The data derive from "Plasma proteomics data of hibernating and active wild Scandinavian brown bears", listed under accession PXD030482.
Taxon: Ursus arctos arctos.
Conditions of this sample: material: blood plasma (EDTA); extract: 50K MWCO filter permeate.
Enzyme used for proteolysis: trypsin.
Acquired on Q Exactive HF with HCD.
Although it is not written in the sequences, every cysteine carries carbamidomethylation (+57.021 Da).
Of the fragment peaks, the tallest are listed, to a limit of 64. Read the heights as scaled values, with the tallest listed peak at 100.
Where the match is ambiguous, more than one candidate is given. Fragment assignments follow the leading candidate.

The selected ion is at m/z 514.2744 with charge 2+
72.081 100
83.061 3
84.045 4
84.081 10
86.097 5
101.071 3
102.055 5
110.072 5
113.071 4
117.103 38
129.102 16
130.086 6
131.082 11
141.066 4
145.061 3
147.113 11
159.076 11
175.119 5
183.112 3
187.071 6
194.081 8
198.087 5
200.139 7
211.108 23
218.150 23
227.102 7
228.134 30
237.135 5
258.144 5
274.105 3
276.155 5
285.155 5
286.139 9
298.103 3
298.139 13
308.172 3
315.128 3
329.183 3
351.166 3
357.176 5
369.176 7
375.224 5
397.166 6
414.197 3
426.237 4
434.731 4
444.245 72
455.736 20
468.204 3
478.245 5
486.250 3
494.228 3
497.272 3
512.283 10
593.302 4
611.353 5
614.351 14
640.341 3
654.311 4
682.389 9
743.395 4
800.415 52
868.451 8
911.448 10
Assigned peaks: imm. V (72.08), imm. E-H2O (84.05), imm. K-NH3 (84.08), imm. Q (101.07), imm. E (102.06), y1-H2O (129.10), y1-NH3 (130.09), y1 (147.11), int. GE-CO (159.08), int. GE (187.07), a2 (200.14), b2-NH3 (211.11), y2 (218.15), int. PE (227.10), b2 (228.13), y5^2 (258.14), b3 (285.16), int. GEV (286.14), int. APE (298.14), int. QGE (315.13), y3-H2O (329.18), int. GEVA (357.18), int. APEA (369.18), b4 (414.20), y4-H2O (426.24), y4 (444.25), y9-H2O^2 (455.74), y5-H2O (497.27), y6 (614.35), y7 (743.40), y8 (800.42), y9-NH3 (911.45)
Proposed sequence: VQGEVAPEAK 99%
Chemical formula: C44H74N12O16
Monoisotopic mass: 1026.5346 Da
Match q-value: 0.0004